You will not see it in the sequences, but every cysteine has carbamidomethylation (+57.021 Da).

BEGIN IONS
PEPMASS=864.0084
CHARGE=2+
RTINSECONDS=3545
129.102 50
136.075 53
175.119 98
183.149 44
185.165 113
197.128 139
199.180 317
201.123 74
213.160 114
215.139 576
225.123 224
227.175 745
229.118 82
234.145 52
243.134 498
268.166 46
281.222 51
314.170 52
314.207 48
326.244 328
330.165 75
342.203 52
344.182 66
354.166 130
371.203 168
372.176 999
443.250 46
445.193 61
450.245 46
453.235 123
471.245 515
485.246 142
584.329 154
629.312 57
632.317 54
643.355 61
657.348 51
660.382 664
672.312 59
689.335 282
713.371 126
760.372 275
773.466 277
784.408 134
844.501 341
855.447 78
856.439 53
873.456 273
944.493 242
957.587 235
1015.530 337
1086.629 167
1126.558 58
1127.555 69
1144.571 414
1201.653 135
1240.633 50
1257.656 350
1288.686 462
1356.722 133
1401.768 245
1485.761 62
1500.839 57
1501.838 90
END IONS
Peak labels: y1+ at 175.12, y4+ at 450.25, y6+ at 660.38, y7+ at 773.47, y8+ at 844.50, y9+ at 957.59, y10+ at 1086.63, y11+ at 1201.65, y12+ at 1288.69, y13+ at 1401.77, y14+ at 1500.84, b2+ at 227.18, b3+ at 326.24, y6-NH3+ at 643.36, a2+ at 199.18, int PLG at 268.17, int ELA at 314.17, int ISDE at 445.19, y14+ isotope at 1501.84
Suggested sequence: LLVISDELALPLGAFR, probability 99%
Modified residues: none
Calculated monoisotopic mass: 1726.0029 Da
Backbone bonds with an ion: 11 of 15
Protein match: Peptidyl-tRNA hydrolase (pth, A0A2G8I5I4)
Protein positions: 87-102
Protein's organism: Prevotella intermedia
Precursor neutral mass: 1726.002 Da
Residues whose order the peaks leave open: P11-L12, G13-F15

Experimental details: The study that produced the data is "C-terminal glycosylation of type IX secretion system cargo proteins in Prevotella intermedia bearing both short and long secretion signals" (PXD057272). The sample material stems from Prevotella intermedia ATCC 25611 = DSM 20706. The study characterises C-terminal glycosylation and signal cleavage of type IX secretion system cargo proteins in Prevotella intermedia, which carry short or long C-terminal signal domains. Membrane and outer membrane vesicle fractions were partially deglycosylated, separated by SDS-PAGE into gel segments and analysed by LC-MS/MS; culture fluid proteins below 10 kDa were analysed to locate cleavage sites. Experimental condition: strain: ATCC 25611; medium: brain-heart infusion and tryptic soy broth with hemin, vitamin K and cysteine; time: 24 h growth. Digestion enzyme: trypsin. Mass spectrometer: Orbitrap Fusion Lumos.